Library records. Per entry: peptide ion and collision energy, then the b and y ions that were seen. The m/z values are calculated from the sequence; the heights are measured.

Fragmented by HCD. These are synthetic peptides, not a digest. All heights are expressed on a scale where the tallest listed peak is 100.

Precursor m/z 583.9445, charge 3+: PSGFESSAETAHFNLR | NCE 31
175.119,27 (y1)
185.092,47 (b2)
242.114,22 (b3)
288.203,6 (y2)
343.690,41 (y5++)
379.209,7 (y6++)
389.182,11 (b4)
402.246,29 (y3)
429.733,18 (y7++)
494.254,6 (y8++)
518.225,7 (b5)
529.773,13 (y9++)
549.314,79 (y4)
573.289,38 (y10++)
616.805,68 (y11++)
681.326,61 (y12++)
686.373,90 (y5)
754.860,32 (y13++)
757.410,60 (y6)
783.371,71 (y14++)
826.887,100 (y15++)
858.458,75 (y7)
892.368,7 (b9)
987.501,57 (y8)
1058.538,42 (y9)
1145.570,33 (y10)
1232.602,40 (y11)
1361.644,6 (y12)

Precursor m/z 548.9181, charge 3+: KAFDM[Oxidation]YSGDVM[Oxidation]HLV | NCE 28
118.086,44 (y1)
200.139,7 (b2)
231.170,8 (y2)
305.139,33 (b5++)
307.670,16 (y5++)
347.208,8 (b3)
365.184,7 (y6++)
368.229,30 (y3)
393.694,10 (y7++)
430.186,56 (b7++)
437.210,18 (y8++)
458.697,4 (b8++)
462.235,33 (b4)
515.265,50 (y4)
518.742,4 (y9++)
592.260,4 (y10++)
609.270,100 (b5)
614.333,31 (y5)
707.792,5 (b12++)
729.360,22 (y6)
772.333,50 (b6)
786.381,99 (y7)
859.365,11 (b7)
873.413,33 (y8)
916.387,4 (b8)
1031.414,18 (b9)
1036.477,4 (y9)

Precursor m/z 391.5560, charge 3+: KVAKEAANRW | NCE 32
205.097,4 (y1)
228.171,3 (b2)
299.208,9 (b3)
314.195,4 (b6++)
361.198,8 (y2)
427.303,4 (b4)
437.730,42 (y7++)
473.249,26 (y8++)
475.241,50 (y3)
522.783,30 (y9++)
546.278,78 (y4)
617.315,100 (y5)
746.358,91 (y6)
874.453,17 (y7)
945.490,6 (y8)

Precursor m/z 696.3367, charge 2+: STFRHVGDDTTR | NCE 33
175.119,40 (y1)
276.167,3 (y2)
377.214,86 (y3)
450.712,7 (y8++)
450.720,7 (b8++)
492.241,80 (y4)
508.233,14 (b9++)
528.763,6 (y9++)
664.290,19 (y6)
728.384,7 (b6)
763.358,16 (y7)
900.417,100 (y8)
900.432,100 (b8)
1015.459,70 (b9)
1116.507,4 (b10)

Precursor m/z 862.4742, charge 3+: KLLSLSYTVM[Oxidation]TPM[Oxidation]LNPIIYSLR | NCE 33
175.119,13 (y1)
288.203,4 (y2)
355.270,5 (b3)
375.235,11 (y3)
431.263,11 (y7++)
488.285,4 (y8++)
538.298,20 (y4)
555.386,7 (b5)
642.419,5 (b6)
651.382,20 (y5)
666.871,18 (y11++)
717.395,4 (y12++)
749.388,4 (b13++)
764.466,8 (y6)
805.482,6 (b7)
861.519,100 (y7)
862.952,23 (b15++)
906.529,7 (b8)
975.562,37 (y8)
1005.598,16 (b9)
1088.646,28 (y9)
1152.633,8 (b10)
1235.682,11 (y10)
1253.681,12 (b11)
1332.734,13 (y11)
1433.782,5 (y12)